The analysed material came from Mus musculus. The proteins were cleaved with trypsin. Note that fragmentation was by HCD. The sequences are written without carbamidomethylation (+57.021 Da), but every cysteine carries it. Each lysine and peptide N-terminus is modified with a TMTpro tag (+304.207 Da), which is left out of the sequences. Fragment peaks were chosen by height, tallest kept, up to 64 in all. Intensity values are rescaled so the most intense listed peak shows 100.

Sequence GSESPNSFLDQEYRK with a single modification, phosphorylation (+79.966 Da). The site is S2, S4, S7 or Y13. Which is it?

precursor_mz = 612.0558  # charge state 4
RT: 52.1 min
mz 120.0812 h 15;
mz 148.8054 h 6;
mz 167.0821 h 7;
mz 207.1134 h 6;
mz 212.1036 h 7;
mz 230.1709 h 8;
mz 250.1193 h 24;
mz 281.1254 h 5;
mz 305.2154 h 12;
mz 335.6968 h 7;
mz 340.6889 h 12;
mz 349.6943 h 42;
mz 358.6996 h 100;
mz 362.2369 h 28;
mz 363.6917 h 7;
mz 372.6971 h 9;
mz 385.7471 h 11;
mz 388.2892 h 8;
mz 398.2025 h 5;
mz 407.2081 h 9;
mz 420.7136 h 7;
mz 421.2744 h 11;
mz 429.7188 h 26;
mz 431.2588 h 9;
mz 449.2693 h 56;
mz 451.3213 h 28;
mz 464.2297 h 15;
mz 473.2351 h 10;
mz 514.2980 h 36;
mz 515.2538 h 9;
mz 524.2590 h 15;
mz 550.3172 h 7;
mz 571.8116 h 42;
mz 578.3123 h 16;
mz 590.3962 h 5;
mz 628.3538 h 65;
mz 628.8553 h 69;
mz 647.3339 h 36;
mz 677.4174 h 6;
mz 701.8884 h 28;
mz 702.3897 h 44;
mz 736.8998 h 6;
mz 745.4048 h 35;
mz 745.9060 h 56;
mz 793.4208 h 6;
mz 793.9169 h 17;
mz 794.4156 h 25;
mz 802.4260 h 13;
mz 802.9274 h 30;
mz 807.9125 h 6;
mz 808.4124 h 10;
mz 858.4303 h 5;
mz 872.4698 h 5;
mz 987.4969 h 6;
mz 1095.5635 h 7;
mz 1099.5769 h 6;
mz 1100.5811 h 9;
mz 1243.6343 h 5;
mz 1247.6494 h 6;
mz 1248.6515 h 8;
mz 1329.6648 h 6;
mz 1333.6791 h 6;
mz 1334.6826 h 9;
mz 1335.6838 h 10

Site = S4; peptide = GSES[Phospho]PNSFLDQEYRK. Checked against b_2 at 449.2693 and b_3 at 578.3123: S4 fits, no fit for S2. ion(s): y_9²⁺ at 745.4048 and y_10²⁺ at 802.4260 | fits: S4 | does not fit: S7. ion(s): y_5²⁺ at 514.2980, y_6²⁺ at 571.8116 and y_7²⁺ at 628.3538 | fits: S4 | does not fit: Y13.

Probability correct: 99%
Peaks accounted for: {"120.0812": "imm(F)", "212.1036": "internal-PN", "305.2154": "tag ion", "362.2369": "b_1", "385.7471": "y_3²⁺", "421.2744": "a_2", "431.2588": "b_2-H2O", "449.2693": "b_2", "451.3213": "y_1", "514.2980": "y_5²⁺", "550.3172": "a_3", "571.8116": "y_6²⁺", "578.3123": "b_3", "590.3962": "y_2-NH3", "628.3538": "y_7²⁺", "628.8553": "y_7²⁺ 13C", "647.3339": "b_4-H3PO4", "701.8884": "y_8²⁺", "702.3897": "y_8²⁺ 13C", "745.4048": "y_9²⁺", "745.9060": "y_9²⁺ 13C", "793.4208": "y_10-H2O²⁺", "793.9169": "y_10-NH3²⁺", "794.4156": "y_10-NH3²⁺ 13C", "802.4260": "y_10²⁺", "858.4303": "b_6-H3PO4"}